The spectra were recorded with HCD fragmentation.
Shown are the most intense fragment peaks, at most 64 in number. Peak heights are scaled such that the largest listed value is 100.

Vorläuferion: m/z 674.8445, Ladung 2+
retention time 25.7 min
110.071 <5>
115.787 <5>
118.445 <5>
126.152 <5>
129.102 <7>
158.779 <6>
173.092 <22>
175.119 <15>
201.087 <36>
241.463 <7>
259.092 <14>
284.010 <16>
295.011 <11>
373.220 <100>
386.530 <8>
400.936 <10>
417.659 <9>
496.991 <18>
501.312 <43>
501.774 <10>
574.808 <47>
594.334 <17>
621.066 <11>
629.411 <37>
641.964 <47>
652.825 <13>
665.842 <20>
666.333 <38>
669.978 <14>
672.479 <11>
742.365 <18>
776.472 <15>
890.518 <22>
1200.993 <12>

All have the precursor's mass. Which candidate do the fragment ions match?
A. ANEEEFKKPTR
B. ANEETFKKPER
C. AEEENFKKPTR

Candidate C, AEEENFKKPTR. How many b and y ions does each candidate match? 5 for A, 1 for B and 8 for C.

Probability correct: 99%
Labelled peaks: 173.092 a2, 175.119 y1, 201.087 b2, 259.092 int(EE), 373.220 y3, 501.312 y4, 501.774 y8-NH3²⁺, 574.808 y9²⁺, 629.411 y5, 665.842 precursor-H2O²⁺, 666.333 precursor-NH3²⁺, 776.472 y6, 890.518 y7